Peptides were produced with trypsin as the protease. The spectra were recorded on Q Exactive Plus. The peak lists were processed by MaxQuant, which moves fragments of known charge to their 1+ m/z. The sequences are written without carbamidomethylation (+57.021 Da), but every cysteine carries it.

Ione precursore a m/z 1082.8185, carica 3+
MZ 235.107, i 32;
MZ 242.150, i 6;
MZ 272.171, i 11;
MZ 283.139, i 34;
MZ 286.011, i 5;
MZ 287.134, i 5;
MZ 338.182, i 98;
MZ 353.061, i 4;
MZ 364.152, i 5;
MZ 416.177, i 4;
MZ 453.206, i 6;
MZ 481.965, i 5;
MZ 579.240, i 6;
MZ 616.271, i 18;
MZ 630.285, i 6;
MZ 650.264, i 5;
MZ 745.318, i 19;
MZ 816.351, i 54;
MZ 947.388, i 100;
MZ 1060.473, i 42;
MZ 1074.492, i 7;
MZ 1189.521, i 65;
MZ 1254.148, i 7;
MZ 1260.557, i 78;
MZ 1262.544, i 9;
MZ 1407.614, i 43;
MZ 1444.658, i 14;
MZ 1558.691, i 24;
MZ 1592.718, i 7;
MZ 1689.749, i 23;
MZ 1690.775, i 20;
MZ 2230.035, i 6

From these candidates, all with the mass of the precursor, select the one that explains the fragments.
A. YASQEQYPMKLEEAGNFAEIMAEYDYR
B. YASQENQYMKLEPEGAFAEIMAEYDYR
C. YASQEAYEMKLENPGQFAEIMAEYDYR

Candidate C: YASQEAYEMKLENPGQFAEIMAEYDYR.

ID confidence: 99%
Labelled peaks: 235.107 (b2) | 283.139 (int(PGQ)) | 287.134 (int(ASQ)) | 338.182 (y2) | 364.152 (y5-H2O 2+) | 416.177 (int(ASQE)) | 453.206 (y3) | 579.240 (b5) | 616.271 (y4) | 630.285 (int(PGQFAE)) | 745.318 (y5) | 816.351 (y6) | 947.388 (y7) | 1060.473 (y8) | 1189.521 (y9) | 1260.557 (y10) | 1407.614 (y11) | 1592.718 (y13) | 1689.749 (y14)